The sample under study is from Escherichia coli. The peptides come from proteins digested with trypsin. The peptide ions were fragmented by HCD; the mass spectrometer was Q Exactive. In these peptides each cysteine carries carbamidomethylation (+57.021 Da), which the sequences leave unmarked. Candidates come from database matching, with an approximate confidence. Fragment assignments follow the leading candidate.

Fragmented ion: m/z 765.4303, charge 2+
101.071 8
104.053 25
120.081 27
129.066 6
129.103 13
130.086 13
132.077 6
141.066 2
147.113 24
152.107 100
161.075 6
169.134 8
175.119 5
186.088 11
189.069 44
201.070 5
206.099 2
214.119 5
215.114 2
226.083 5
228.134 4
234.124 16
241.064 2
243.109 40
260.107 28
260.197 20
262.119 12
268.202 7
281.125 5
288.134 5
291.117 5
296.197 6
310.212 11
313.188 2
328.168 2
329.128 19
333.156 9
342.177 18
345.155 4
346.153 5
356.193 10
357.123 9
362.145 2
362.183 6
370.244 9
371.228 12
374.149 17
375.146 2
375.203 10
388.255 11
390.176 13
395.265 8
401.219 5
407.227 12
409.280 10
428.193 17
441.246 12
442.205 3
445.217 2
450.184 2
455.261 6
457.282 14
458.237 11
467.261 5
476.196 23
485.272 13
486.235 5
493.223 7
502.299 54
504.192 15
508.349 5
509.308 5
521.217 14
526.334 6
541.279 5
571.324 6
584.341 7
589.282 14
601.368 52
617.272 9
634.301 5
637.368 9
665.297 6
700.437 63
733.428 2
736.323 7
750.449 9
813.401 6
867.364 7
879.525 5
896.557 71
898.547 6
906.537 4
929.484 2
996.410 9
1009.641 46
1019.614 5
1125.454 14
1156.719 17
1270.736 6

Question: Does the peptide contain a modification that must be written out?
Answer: Yes, this peptide has crotonylation on K7.

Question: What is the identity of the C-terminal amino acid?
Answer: K, that is, lysine.

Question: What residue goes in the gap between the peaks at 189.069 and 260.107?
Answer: The difference is 71.038, which corresponds to alanine (A), residue mass 71.037.

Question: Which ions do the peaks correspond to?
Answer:
101.071	Q immonium
104.053	M immonium
120.081	F immonium
129.066	int. GA
129.103	y1-18
130.086	y1-17
147.113	y1
161.075	a2
186.088	int. AN
189.069	b2
214.119	int. VN
215.114	int. NQ-28
234.124	int. NF-28
243.109	int. NQ
260.107	b3
260.197	y2
262.119	int. NF
268.202	int. K(cr)V-28
296.197	int. K(cr)V
310.212	int. LK(cr)
313.188	int. VVN
333.156	int. ANF
342.177	int. VNQ
346.153	a4
356.193	int. NQI
357.123	b4-17
370.244	y3-18
371.228	y3-17
374.149	b4
375.203	int. NFL
388.255	y3
390.176	int. GANF
395.265	int. K(cr)VV
409.280	int. LK(cr)V
441.246	int. VVNQ
455.261	int. VNQI
457.282	int. FLK(cr)
485.272	y4-17
493.223	a5
502.299	y4
504.192	b5-17
508.349	int. LK(cr)VV
509.308	int. K(cr)VVN
521.217	b5
571.324	int. NFLK(cr)
584.341	y5-17
601.368	y5
617.272	b6-17
634.301	b6
700.437	y6
813.401	b7-17
879.525	y7-17
896.557	y7
929.484	b8
1009.641	y8
1156.719	y9

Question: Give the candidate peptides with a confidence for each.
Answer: MGANFLK(cr)VVNQIK (firm, 99%)